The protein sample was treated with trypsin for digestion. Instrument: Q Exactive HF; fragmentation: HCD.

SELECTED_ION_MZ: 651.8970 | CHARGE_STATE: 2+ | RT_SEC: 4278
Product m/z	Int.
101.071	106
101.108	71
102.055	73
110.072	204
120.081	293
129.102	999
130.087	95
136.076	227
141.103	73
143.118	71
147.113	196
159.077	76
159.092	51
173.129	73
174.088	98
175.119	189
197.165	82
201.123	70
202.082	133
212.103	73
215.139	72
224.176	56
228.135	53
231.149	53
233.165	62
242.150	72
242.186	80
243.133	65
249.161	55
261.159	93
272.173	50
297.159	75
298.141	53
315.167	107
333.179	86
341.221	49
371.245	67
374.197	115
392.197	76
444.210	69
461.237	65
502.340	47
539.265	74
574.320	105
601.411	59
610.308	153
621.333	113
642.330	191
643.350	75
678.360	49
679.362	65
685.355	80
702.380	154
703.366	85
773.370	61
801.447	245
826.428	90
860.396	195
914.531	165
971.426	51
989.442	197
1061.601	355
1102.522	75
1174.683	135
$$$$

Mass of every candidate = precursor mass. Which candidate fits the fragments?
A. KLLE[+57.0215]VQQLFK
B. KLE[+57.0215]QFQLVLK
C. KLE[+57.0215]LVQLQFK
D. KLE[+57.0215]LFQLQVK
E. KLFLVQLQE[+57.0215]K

E, i.e. KLFLVQLQE[+57.0215]K. Count the b and y ions that match: 4 for A, 5 for B, 4 for C, 4 for D and 12 for E.

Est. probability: 90%
Fragment annotation:
imm(Q)	101.071
a1	101.108
imm(F)	120.081
y1-H2O	129.102
y1-NH3	130.087
y1	147.113
b2-H2O	224.176
b2	242.186
y2-H2O	315.167
y2	333.179
internal-LVQ	341.221
b3-H2O	371.245
y3-NH3	444.210
y3	461.237
b4	502.340
y4	574.320
b5	601.411
y5-NH3	685.355
y5	702.380
y6	801.447
y7	914.531
y8	1061.601
y9	1174.683